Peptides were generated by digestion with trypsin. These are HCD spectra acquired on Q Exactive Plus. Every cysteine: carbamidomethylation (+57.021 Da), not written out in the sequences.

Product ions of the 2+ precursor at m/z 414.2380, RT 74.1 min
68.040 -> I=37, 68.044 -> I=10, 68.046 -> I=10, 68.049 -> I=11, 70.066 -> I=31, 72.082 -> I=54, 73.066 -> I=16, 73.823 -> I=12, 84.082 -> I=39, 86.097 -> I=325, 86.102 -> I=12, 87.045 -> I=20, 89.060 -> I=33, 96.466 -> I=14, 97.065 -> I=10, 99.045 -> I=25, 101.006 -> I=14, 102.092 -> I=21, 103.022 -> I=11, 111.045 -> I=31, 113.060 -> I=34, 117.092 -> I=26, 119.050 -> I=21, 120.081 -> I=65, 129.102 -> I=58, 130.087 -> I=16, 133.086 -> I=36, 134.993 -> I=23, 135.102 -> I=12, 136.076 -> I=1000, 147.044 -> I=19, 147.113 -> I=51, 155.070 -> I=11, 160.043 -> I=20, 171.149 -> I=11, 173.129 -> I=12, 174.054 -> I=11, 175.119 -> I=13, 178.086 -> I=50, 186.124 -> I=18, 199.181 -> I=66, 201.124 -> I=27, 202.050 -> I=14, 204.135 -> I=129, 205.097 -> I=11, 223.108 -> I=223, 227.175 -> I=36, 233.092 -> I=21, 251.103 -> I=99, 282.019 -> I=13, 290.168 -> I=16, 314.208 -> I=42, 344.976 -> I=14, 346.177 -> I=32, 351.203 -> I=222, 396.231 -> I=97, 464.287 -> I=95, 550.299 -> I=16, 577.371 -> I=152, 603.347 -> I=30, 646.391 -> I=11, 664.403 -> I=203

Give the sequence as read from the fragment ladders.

Precursor record: m/z 414.2380 | charge 2+ | neutral mass 826.461 Da.

y ladder as read from the C-terminus, with water plus a proton (19.018) as the base:
y1 147.113: +128.095 = K
y2 204.135: +57.022 = G
y3 351.203: +147.068 = F
y4 464.287: +113.084 = L/I
y5 577.371: +113.084 = L/I
y6 664.403: +87.032 = S
Difference between MH+ and the last y ion: 163.07 = Y

The sequence assigned to this spectrum is YSLIFGK, and its computed mass is 826.459 Da. The ladders do not distinguish L from I.

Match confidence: secure, 99%
Fragment matches: 136.076 Imm-Y, 86.097 Imm-L/I, 223.108 a2, 351.203 y3, 664.403 y6, 577.371 y5, 204.135 y2, 251.103 b2, 464.287 y4, 199.181 internal LI-CO, 120.081 Imm-F, 129.102 y1-H2O, 147.113 y1, 314.208 internal SLI, 84.082 Imm-K-NH3, 227.175 internal LI, 346.177 b3-H2O, 201.124 internal SL, 233.092 b2-H2O, 186.124 y2-H2O, 130.087 y1-NH3, 173.129 internal SL-CO, 646.391 y6-H2O, 205.097 internal FG